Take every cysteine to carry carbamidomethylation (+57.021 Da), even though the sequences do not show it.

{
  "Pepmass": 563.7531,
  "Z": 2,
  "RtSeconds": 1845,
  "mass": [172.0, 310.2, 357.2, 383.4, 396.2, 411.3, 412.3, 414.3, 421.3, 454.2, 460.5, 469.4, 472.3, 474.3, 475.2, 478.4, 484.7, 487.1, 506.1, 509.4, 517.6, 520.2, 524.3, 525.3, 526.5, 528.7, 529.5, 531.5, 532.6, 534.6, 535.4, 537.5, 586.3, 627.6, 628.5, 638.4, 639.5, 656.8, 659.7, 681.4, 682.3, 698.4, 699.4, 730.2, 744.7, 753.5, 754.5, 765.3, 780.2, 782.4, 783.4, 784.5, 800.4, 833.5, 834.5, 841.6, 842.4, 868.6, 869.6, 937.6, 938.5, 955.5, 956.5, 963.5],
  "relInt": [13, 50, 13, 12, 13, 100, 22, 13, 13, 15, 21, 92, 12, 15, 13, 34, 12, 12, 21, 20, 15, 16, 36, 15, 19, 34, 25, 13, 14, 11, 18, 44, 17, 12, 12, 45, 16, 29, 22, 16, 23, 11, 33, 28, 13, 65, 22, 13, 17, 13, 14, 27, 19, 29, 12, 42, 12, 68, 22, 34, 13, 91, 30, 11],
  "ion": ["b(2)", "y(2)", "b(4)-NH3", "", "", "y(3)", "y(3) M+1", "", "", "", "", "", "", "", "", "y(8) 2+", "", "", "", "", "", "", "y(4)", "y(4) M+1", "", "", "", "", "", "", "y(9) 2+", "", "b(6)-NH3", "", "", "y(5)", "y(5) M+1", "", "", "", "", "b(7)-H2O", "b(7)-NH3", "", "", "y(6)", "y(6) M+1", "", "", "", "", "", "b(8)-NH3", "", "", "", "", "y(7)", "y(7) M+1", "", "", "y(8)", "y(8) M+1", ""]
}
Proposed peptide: GNSDDNLTYK
Probability: 99%
Competing matches: none
Modified residues: none; Molecular formula: C46H71N13O20; Calculated mass: 1125.4938 Da; Source protein: PDxFFG protein (mhp165, Q601N7); Residues: 209-218; Protein's organism: Mesomycoplasma hyopneumoniae; Observed mass: 1125.492 Da

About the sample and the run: The study's record names Mesomycoplasma hyopneumoniae 232 and Mycoplasma feriruminatoris. Recorded for this sample: strain: 232; material: cells; medium: Hayflick medium without glucose with 0.5% sodium pyruvate; time: 48 h growth. Proteolysis: trypsin. Instrument: LTQ Orbitrap Velos, CID. Fragments were measured at unit resolution, so match them within 0.5 m/z.